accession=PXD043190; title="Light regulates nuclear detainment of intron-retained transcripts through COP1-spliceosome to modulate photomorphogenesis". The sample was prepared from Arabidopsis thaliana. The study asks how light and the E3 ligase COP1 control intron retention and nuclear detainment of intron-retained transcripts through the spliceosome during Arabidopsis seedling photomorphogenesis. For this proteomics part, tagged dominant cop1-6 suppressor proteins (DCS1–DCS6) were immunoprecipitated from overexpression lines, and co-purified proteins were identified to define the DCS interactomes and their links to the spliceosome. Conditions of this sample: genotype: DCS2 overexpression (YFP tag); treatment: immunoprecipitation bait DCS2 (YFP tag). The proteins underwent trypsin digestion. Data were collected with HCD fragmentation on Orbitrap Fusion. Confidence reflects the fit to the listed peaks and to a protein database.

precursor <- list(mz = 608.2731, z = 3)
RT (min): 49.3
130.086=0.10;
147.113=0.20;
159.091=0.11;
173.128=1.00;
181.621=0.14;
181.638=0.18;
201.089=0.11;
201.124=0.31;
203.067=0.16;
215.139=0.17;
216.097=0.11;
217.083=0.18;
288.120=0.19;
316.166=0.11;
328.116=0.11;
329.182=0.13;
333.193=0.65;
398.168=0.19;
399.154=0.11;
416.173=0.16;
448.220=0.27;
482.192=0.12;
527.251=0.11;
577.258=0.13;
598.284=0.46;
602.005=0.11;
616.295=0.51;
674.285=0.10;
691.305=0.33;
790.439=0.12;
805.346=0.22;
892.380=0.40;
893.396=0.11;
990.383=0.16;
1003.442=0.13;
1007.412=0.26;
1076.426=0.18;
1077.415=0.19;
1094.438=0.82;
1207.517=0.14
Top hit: TVQSEAISDSNNEDWK (prob. 0.99)
PTMs: none
Chemical formula: C75H115N21O32
Calculated mass: 1821.8017 Da
Error: -2.3 ppm
Order not shown by the fragments: T1-V2, S4-A6
Ion assignments:
a2 173.128
y9 1094.438
y2 333.193
b6 616.295
b6-H2O 598.284
y7 892.380
y5 691.305
b2 201.124
y3 448.220
y8 1007.412
y6 805.346
y1 147.113
y9-NH3 1077.415
int(SEA) 288.120
y9-H2O 1076.426
int(SE) 217.083
y8-NH3 990.383
int(SD) 203.067
y10 1207.517
b3 329.182
y4 577.258
imm(W) 159.091
y2-NH3 316.166
y3-NH3++ 216.097
b5-H2O 527.251
y1-NH3 130.086
y5-NH3 674.285